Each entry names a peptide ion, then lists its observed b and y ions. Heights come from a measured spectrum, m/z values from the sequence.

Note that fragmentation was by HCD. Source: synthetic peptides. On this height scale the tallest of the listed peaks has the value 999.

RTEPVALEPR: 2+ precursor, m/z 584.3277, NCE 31
[175.119,64] = y1
[258.156,9] = b2
[272.172,999] = y2
[387.199,115] = b3
[391.232,6] = y7^2+
[401.214,6] = y3
[514.298,5] = y4
[583.320,41] = b5
[654.357,48] = b6
[767.441,78] = b7
[781.457,173] = y7
[896.484,802] = b8
[910.499,27] = y8
[993.536,23] = b9
[1011.547,94] = y9

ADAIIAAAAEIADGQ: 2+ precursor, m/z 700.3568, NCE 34
[147.076,703] = y1
[187.071,490] = b2
[204.098,476] = y2
[258.108,999] = b3
[319.125,211] = y3
[371.193,657] = b4
[390.162,254] = y4
[484.277,186] = b5
[503.246,196] = y5
[555.314,257] = b6
[626.351,231] = b7
[632.289,53] = y6
[697.388,197] = b8
[768.425,126] = b9
[774.363,29] = y8
[897.468,85] = b10
[916.437,35] = y10

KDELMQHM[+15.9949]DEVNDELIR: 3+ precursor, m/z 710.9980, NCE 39
[175.119,999] = y1
[244.129,80] = b2
[288.203,111] = y2
[401.287,76] = y3
[530.330,312] = y4
[617.296,45] = b5
[645.357,99] = y5
[759.400,243] = y6
[858.468,127] = y7
[987.511,133] = y8
[1102.537,153] = y9
[1249.573,46] = y10

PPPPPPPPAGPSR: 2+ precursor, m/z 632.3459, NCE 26
[175.119,4] = y1
[195.113,96] = b2
[292.166,4] = b3
[341.188,33] = y7^2+
[389.218,4] = b4
[389.714,42] = y8^2+
[438.240,255] = y9^2+
[486.271,5] = b5
[486.767,242] = y10^2+
[487.262,89] = y5
[535.293,999] = y11^2+
[583.819,384] = y12^2+
[584.315,211] = y6
[681.368,11] = y7
[875.473,88] = y9
[972.526,72] = y10
[1069.579,144] = y11

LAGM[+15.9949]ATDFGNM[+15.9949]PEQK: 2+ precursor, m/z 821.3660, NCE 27
[147.113,209] = y1
[185.128,131] = b2
[242.150,213] = b3
[275.171,158] = y2
[389.185,322] = b4
[460.222,138] = b5
[501.267,999] = y4
[561.270,85] = b6
[648.302,190] = y5
[676.297,187] = b7
[700.795,71] = y12^2+
[729.305,297] = y13^2+
[762.345,180] = y6
[764.824,139] = y14^2+
[819.367,542] = y7
[823.365,92] = b8
[966.435,548] = y8
[994.430,79] = b10
[1081.462,459] = y9
[1141.465,247] = b11
[1182.510,632] = y10
[1253.547,384] = y11

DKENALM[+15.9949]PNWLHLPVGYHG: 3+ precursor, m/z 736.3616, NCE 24
[213.098,433] = y2
[244.129,274] = b2
[373.172,226] = b3
[376.162,36] = y3
[433.183,105] = y4
[440.227,250] = y8^2+
[487.215,75] = b4
[496.769,70] = y9^2+
[515.237,25] = b9^2+
[532.251,17] = y5
[558.252,121] = b5
[589.809,70] = y10^2+
[608.277,112] = b10^2+
[629.304,999] = y6
[646.830,19] = y11^2+
[664.819,52] = b11^2+
[671.336,142] = b6
[695.357,742] = y12^2+
[733.348,591] = b12^2+
[742.388,352] = y7
[768.874,283] = y13^2+
[789.890,502] = b13^2+
[818.371,242] = b7
[825.417,312] = y14^2+
[838.417,14] = b14^2+
[860.935,198] = y15^2+
[879.447,410] = y8
[887.951,46] = b15^2+
[916.462,56] = b16^2+
[917.956,312] = y16^2+
[982.478,404] = y17^2+
[992.531,78] = y9
[997.993,272] = b17^2+
[1029.467,58] = b9
[1178.611,36] = y10
[1215.546,55] = b10
[1328.630,79] = b11
[1389.706,121] = y12
[1578.773,10] = b13

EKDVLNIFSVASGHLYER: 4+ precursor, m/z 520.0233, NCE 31
[175.119,235] = y1
[258.145,109] = b2
[359.188,118] = y5^2+
[387.698,117] = y6^2+
[431.214,310] = y7^2+
[466.733,913] = y8^2+
[467.225,588] = y3
[472.240,42] = b4
[516.267,420] = y9^2+
[559.783,999] = y10^2+
[580.309,256] = y4
[585.324,108] = b5
[607.316,42] = y16^3+
[633.317,518] = y11^2+
[699.367,267] = b6
[717.368,114] = y5
[774.389,317] = y6
[812.451,242] = b7
[861.421,498] = y7
[932.458,666] = y8
[1031.527,42] = y9

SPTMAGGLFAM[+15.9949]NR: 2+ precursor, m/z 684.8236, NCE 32
[175.119,173] = y1
[185.092,463] = b2
[286.140,528] = b3
[289.162,97] = y2
[417.180,202] = b4
[436.197,70] = y3
[488.217,165] = b5
[507.234,156] = y4
[542.257,42] = y10^2+
[545.239,23] = b6
[592.781,23] = y11^2+
[602.260,38] = b7
[641.308,178] = y12^2+
[654.303,332] = y5
[715.344,39] = b8
[767.387,125] = y6
[824.408,244] = y7
[881.430,999] = y8
[952.467,883] = y9
[1083.507,369] = y10
[1184.555,272] = y11
[1194.528,27] = b12

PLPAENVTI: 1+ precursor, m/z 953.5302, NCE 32
[211.144,833] = b2
[233.150,159] = y2
[308.197,269] = b3
[332.218,22] = y3
[379.234,399] = b4
[446.261,19] = y4
[508.277,561] = b5
[575.304,29] = y5
[622.320,513] = b6
[721.388,432] = b7
[743.393,999] = y7
[822.436,85] = b8
[856.477,117] = y8

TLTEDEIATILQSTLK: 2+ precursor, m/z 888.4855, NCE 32
[147.113,56] = y1
[215.139,508] = b2
[260.197,57] = y2
[316.187,158] = b3
[361.245,90] = y3
[445.229,38] = b4
[448.277,271] = y4
[560.256,122] = b5
[576.335,230] = y5
[689.299,101] = b6
[689.419,479] = y6
[802.503,223] = y7
[873.420,29] = b8
[903.551,526] = y8
[974.588,999] = y9
[1087.672,362] = y10
[1216.715,167] = y11
[1331.742,263] = y12
[1460.784,135] = y13
[1561.832,168] = y14

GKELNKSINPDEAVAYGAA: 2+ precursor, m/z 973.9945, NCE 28
[161.092,157] = y2
[186.124,131] = b2
[218.114,201] = y3
[315.166,150] = b3
[381.177,472] = y4
[428.250,150] = b4
[452.214,342] = y5
[542.293,96] = b5
[551.282,90] = y6
[598.817,106] = b11^2+
[622.320,41] = y7
[663.338,177] = b12^2+
[670.388,274] = b6
[698.857,877] = b13^2+
[748.391,693] = b14^2+
[751.362,45] = y8
[757.420,90] = b7
[783.910,999] = b15^2+
[865.441,515] = b16^2+
[870.504,289] = b8
[893.952,329] = b17^2+
[929.471,382] = b18^2+
[963.442,262] = y10
[984.547,704] = b9
[1077.485,46] = y11
[1081.600,28] = b10
[1196.627,125] = b11
[1325.670,133] = b12
[1396.707,156] = b13
[1405.696,23] = y14
[1495.775,380] = b14
[1519.739,48] = y15
[1566.812,236] = b15

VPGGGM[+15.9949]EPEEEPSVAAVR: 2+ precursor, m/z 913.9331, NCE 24
[175.119,125] = y1
[345.224,76] = y3
[416.262,91] = y4
[515.228,72] = b6
[644.271,362] = b7
[699.415,339] = y7
[815.872,213] = y16^2+
[828.457,97] = y8
[864.399,999] = y17^2+
[957.500,81] = y9
[999.409,79] = b10
[1128.451,132] = b11
[1183.595,618] = y11
[1312.638,74] = y12